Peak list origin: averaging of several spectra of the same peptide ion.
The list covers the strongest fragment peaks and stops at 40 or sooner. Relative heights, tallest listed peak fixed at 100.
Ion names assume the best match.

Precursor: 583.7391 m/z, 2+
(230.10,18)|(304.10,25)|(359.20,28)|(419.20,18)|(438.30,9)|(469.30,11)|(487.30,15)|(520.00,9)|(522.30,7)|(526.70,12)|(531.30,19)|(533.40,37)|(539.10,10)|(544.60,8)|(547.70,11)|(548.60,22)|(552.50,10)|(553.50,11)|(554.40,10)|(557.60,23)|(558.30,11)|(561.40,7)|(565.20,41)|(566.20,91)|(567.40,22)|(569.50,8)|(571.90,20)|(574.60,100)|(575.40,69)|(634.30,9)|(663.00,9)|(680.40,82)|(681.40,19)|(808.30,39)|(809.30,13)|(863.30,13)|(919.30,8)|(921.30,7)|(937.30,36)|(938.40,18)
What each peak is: 304.10 is y2; 419.20 is y3; 533.40 is y4; 680.40 is y5; 808.30 is y6; 937.30 is y7; 526.70 is y8^2+; 230.10 is b2; 359.20 is b3; 487.30 is b4; 634.30 is b5; 863.30 is b7; 919.30 is y7-18; 469.30 is y7^2+ or b4-18; 574.60 is p-18^2+; 681.40 is y5 isotope; 809.30 is y6 isotope; 938.40 is y7 isotope
Shortlist: {"NDEQFNDER": "almost certain"}
Modified residues: none
Intensity explained: 54%
Bond coverage: 7 of 8

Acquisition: The sample is from Schizosaccharomyces pombe. Fragmentation: CID. MS2 resolution: low (0.5 m/z tolerance).